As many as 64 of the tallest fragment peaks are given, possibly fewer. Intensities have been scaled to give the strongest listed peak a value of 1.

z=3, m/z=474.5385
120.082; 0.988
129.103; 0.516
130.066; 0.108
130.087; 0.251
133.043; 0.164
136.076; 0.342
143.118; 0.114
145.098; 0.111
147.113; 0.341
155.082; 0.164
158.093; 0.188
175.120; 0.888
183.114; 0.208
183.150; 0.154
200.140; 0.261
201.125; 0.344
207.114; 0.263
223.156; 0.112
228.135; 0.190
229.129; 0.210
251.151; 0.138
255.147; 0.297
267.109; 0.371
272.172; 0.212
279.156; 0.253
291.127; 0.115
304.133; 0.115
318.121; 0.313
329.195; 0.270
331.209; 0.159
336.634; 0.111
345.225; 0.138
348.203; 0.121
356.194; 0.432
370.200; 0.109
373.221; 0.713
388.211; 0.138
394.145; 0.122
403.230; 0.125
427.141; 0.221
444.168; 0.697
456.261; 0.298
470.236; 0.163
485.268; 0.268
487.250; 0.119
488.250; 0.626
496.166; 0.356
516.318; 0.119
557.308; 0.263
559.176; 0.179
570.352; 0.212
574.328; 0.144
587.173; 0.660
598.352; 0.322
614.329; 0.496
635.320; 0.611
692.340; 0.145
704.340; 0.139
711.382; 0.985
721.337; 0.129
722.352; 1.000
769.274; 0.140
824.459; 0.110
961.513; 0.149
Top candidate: HEC[+57.0215]C[+57.0215]ISFDTPR
ID confidence: firm
Formula: C58H88N18O20S2 | Precursor error: +5.1 ppm | Share of listed intensity explained: 46% | Bond coverage: 9 of 10 | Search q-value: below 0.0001 | Measured neutral mass: 1420.594 Da
Peak annotations: 120.082: immonium F | 133.043: immonium C(cam) | 158.093: y1-NH3 | 175.120: y1 | 183.114: int(IS-H2O) | 201.125: int(IS) | 255.147: y2-NH3 | 267.109: b2 | 272.172: y2 | 356.194: y3-NH3 | 373.221: y3 | 394.145: b6++ | 427.141: b3 | 470.236: y4-H2O | 488.250: y4 | 559.176: a4 | 587.173: b4 | 635.320: y5 | 704.340: y6-H2O | 722.352: y6 | 769.274: b6-H2O

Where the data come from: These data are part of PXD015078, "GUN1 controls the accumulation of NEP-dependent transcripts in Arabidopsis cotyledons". The analysed material came from Arabidopsis thaliana. Experimental condition: strain: Col-0; genotype: wild type; material: seedlings (cotyledons); treatment: lincomycin; time: 6 days after sowing; extract: soluble protein fraction. Digestion was done with trypsin. Instrument of acquisition: Q Exactive.